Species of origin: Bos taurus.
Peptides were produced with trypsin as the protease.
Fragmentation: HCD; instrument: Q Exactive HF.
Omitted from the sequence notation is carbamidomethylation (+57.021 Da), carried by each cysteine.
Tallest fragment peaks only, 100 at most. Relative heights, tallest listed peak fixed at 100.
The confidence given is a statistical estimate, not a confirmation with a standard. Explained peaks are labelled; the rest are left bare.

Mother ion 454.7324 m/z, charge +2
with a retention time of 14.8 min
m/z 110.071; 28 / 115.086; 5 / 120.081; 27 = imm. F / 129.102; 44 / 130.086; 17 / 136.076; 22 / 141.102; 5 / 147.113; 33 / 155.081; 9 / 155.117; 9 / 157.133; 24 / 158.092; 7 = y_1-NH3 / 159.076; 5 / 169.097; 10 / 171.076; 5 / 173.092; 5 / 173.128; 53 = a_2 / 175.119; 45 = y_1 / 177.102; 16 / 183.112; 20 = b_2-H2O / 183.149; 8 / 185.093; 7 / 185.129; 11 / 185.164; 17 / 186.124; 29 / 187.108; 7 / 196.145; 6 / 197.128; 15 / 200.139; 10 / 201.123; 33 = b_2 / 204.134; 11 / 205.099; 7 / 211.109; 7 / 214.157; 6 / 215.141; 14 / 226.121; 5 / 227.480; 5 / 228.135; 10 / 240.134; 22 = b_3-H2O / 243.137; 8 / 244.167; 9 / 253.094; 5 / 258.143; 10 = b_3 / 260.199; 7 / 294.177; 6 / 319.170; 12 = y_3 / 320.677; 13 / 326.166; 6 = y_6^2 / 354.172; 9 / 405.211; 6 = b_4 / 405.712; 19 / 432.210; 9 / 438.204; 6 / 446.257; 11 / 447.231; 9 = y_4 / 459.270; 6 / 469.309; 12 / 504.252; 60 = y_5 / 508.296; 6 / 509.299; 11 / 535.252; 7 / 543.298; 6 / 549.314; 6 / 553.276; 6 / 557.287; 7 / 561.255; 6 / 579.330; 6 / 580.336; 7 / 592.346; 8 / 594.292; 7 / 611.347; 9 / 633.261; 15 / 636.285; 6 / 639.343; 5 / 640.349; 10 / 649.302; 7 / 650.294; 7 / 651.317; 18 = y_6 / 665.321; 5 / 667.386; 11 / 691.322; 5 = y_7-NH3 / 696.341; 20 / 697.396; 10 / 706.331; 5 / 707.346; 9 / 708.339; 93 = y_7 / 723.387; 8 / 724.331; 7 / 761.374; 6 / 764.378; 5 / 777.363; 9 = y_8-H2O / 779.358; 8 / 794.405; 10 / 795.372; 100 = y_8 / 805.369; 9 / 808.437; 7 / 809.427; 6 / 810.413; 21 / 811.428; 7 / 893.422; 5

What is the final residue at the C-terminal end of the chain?
R, arginine.

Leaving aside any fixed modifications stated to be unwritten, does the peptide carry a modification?
Nope.

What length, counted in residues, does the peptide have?
9 residues in total.

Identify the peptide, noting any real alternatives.
LSGFGQSGR, confident

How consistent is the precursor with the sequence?
Computed m/z 454.7329, giving -1.0 ppm error.